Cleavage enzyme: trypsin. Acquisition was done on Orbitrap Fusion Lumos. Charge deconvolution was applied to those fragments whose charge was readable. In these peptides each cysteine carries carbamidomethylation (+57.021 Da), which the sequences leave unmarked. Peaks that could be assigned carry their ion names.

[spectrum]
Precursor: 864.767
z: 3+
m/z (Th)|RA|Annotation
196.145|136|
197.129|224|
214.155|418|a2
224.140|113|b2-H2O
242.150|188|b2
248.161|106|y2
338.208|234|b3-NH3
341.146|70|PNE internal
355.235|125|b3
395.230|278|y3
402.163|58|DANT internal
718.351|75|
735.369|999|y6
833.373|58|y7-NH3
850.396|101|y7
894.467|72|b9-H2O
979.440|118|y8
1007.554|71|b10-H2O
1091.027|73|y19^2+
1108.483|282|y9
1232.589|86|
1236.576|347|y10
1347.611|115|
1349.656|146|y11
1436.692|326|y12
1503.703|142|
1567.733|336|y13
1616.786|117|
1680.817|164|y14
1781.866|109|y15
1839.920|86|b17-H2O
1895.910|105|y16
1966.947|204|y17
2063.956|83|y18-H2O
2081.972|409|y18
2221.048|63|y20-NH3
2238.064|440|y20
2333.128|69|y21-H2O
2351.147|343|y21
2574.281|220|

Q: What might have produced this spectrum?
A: QLLGVDANTLMSLKEEDPNEFTK, 0.99

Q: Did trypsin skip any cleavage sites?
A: 1 found, after K14.

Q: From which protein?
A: Replication factor A protein 1 (RFA1, P22336), residues 543 to 565.

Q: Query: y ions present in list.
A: y2, y3, y6, y7, y8, y9, y10, y11, y12, y13, y14, y15, y16, y17, y18, y19, y20 and y21.

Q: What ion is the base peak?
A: Ion y6 is the peak at m/z 735.369: the last 6 residues (PNEFTK), charge 1+.